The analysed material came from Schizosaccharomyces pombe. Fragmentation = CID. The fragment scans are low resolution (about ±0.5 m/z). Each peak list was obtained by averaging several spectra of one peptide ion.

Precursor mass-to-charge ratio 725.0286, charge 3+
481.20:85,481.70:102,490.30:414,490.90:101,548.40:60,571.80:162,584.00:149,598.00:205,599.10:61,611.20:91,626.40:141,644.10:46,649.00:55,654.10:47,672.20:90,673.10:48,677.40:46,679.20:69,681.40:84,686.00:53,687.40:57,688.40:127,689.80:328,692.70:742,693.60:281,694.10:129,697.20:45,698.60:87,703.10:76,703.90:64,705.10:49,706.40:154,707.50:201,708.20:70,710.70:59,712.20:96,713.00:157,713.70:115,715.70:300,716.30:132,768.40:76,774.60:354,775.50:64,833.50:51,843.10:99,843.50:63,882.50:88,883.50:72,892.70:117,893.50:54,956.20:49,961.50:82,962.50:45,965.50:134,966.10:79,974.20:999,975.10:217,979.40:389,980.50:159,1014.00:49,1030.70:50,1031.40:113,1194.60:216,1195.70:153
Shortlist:
  LLYVHPPPNYPNSGSEFNK, probability 0.99
PTMs: none | Molecular formula: C101H145N25O29 | Intensity explained: 43% | Species: Schizosaccharomyces pombe | Stretches of unproven order: P8-N9, G14-N18
Marked peaks:
- y(17)++, 974.20
- y(9)++, 490.30
- y(9), 979.40
- y(14)++, 774.60
- b(10), 1194.60
- b(10)++, 598.00
- y(10)++, 571.80
- y(9) isotope, 980.50
- b(10) isotope, 1195.70
- b(5), 626.40
- y(16)++, 892.70
- b(9), 1031.40
- y(15)++, 843.10
- y(8), 882.50
- y(6), 681.40
- y(7), 768.40
- y(18)++, 1030.70
- b(18)++, 1014.00
- y(12)++, 677.40